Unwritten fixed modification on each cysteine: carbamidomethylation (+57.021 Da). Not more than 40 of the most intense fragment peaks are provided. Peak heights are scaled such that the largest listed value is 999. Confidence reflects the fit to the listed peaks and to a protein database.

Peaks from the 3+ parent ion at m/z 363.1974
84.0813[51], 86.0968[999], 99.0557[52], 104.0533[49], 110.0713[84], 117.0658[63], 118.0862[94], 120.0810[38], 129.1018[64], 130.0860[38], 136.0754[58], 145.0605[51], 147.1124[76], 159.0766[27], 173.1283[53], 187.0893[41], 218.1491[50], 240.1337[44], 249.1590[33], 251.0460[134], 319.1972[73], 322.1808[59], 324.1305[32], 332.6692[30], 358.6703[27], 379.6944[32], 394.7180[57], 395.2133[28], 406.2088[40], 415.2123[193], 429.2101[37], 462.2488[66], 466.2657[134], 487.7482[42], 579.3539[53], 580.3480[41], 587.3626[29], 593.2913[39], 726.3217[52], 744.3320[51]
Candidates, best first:
* IADHEKYIV (0.99)
Mods: none | Precursor error: -0.5 ppm | Matched intensity: 45% | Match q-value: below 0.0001 | Observed mass: 1086.570 Da
Peaks accounted for:
- imm(K-NH3), 84.0813
- imm(L/I), 86.0968
- imm(H), 110.0713
- y1+, 118.0862
- imm(Y), 136.0754
- internal ADH, 324.1305
- y6++, 394.7180
- b7++, 429.2101
- y8++, 487.7482

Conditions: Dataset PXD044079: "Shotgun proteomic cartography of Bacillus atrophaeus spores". The sample analysed here came from Bacillus atrophaeus ATCC 9372. Experimental condition: strain: ATCC 9372; material: spores; extract: SDS-PAGE single band, trypsin digest. Enzyme used for proteolysis: trypsin. The experiment used Q Exactive HF as its mass spectrometer.